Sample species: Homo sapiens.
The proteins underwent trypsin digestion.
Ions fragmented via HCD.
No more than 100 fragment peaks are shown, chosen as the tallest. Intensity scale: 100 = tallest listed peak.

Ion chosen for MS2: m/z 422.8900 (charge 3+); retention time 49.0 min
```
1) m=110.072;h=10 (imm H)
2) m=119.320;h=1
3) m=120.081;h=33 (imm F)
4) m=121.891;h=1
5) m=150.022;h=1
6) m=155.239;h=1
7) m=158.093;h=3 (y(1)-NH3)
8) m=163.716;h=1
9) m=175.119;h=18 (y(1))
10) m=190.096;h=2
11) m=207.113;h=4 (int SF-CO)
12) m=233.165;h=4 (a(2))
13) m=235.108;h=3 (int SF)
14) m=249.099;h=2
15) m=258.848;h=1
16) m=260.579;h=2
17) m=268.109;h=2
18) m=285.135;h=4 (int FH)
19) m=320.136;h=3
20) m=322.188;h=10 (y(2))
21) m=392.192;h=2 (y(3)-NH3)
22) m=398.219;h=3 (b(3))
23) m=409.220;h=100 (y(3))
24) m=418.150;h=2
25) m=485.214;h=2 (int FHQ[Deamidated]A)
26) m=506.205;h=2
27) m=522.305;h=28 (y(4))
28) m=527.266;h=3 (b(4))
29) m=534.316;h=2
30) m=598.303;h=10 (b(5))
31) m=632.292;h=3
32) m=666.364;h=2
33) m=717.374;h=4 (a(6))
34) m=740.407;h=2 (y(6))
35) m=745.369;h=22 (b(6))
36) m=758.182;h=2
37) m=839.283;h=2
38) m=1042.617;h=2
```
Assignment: LFHQ[Deamidated]AFISFR (prob. 90%)
Chemical formula: C62H87N15O14 | Intensity explained: 88% | Protein match: ATP-dependent RNA helicase SUPV3L1, mitochondrial (SUPV3L1, Q8IYB8) | Residues the ladder does not order: L1-H3